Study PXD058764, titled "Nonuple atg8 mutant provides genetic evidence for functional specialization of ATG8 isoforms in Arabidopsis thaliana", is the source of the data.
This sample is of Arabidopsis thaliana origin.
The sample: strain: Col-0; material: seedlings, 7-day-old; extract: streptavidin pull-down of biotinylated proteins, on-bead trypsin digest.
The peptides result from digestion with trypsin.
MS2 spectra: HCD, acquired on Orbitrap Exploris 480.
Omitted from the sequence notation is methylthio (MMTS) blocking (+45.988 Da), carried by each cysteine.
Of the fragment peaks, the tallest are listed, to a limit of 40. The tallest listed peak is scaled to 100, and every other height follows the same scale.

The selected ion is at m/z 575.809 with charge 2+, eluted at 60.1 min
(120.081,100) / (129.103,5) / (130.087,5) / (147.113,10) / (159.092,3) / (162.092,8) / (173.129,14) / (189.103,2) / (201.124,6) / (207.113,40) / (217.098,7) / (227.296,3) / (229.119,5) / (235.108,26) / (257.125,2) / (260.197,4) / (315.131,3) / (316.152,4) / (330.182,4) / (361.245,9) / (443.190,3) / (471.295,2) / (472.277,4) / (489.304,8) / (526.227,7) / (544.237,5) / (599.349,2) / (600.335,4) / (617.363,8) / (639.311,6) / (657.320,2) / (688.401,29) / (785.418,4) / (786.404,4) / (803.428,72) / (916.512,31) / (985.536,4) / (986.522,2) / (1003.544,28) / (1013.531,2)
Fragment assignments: y1 (147.113); y2 (260.197); y3 (361.245); y4 (489.304); y5 (617.363); y6 (688.401); y7 (803.428); y8 (916.512); y9 (1003.544); b2 (235.108); y1-18 (129.103); y1-17 (130.087); y4-18 (471.295); y4-17 (472.277); y5-18 (599.349); y5-17 (600.335); y7-18 (785.418); y7-17 (786.404); y9-18 (985.536); y9-17 (986.522); b2-18 (217.098); b3-18 (330.182); a2 (207.113); int(SI-28) (173.129); int(SI) (201.124); int(ID) (229.119); int(QQ) (257.125); int(DAQ) (315.131); int(SID) (316.152); int(DAQQ) (443.190); imm. F (120.081)
Peptide: FSIDAQQTIK
Confidence in the match: 0.99
Modified residues: none | Formula: C51H83N13O17 | Theoretical neutral mass: 1149.6030 Da | Share of listed intensity explained: 92% | Cleavages seen: 9 of 9 | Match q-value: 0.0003 | Order not fixed by the main ion series: none